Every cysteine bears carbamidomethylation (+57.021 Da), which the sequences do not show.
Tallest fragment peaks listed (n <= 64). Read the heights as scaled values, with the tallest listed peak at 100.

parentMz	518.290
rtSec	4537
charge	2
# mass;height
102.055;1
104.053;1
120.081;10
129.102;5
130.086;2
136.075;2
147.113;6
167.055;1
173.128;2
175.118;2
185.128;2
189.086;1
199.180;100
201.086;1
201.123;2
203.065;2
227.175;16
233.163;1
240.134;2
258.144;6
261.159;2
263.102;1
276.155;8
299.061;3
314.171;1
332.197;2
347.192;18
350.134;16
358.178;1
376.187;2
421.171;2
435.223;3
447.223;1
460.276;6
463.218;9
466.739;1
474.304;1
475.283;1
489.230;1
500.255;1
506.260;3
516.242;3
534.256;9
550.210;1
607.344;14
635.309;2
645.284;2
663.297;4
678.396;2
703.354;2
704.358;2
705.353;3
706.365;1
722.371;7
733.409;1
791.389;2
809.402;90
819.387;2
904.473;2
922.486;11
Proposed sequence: LISDFLAEK 99%
Calculated monoisotopic mass: 1034.5648 Da | Explained intensity: 86% | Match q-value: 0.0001 | Precursor neutral mass: 1034.565 Da
Assignments:
m/z 199.180: a2
m/z 809.402: y7
m/z 347.192: y3
m/z 227.175: b2
m/z 350.134: SDF internal
m/z 607.344: y5
m/z 922.486: y8
m/z 120.081: imm(F)
m/z 463.218: ISDF internal
m/z 276.155: y2
m/z 722.371: y6
m/z 460.276: y4
m/z 147.113: y1
m/z 258.144: y2-H2O
m/z 129.102: y1-H2O
m/z 704.358: y6-H2O
m/z 201.123: IS internal
m/z 130.086: y1-NH3
m/z 791.389: y7-H2O
m/z 261.159: FL internal
m/z 173.128: IS-CO internal
m/z 185.128: LA internal
m/z 203.065: SD internal
m/z 332.197: FLA internal
m/z 904.473: y8-H2O
m/z 376.187: DFL internal
m/z 102.055: imm(E)
m/z 314.171: LAE internal
m/z 201.086: AE internal
m/z 447.223: DFLA internal
m/z 233.163: FL-CO internal
m/z 263.102: DF internal

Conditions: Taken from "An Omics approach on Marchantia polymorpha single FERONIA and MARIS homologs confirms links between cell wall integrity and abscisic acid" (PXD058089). Source organism: Marchantia polymorpha. Conditions of this sample: run type: fraction series; material: thallus with rhizoids; pooled conditions: Tak-1, Tak-2, Mpfer-1, Mpmri-1; extract: strong cation exchange fractionation; fraction: SCX fraction 7. Protein digestion was performed with trypsin. Fragment spectra were generated by HCD and measured on Q Exactive Plus.